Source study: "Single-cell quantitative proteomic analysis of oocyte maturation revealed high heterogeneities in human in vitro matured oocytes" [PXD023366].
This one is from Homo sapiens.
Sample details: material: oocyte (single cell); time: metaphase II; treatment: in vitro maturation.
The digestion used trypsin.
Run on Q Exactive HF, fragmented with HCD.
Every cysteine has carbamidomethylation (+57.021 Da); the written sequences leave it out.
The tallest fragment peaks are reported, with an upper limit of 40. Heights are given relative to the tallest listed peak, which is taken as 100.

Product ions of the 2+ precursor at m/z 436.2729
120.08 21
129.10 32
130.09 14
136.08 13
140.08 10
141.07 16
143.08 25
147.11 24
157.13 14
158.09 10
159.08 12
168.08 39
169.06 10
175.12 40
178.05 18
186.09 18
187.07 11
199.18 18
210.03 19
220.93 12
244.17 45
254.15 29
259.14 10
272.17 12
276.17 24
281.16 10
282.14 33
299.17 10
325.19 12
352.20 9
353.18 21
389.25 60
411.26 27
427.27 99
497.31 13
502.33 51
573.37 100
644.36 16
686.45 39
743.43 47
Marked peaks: y1 +R at 175.12 | y2 +T at 276.17 | y3 +L at 389.25 | y4 +L at 502.33 | y5 +A at 573.37 | y6 +I at 686.45 | b2 +QG at 186.09 | b3 +I at 299.17 | y2-NH3 at 259.14 | b2-H2O at 168.08 | b2-NH3 at 169.06 | b3-H2O at 281.16 | b3-NH3 at 282.14 | b4-H2O at 352.20 | b4-NH3 at 353.18 | a2 at 158.09 | precursor-H2O++ at 427.27
Assignment: QGIALLTR (0.99)
PTMs: none | Precursor error: +2.9 ppm | Species: Homo sapiens | Precursor neutral mass: 870.531 Da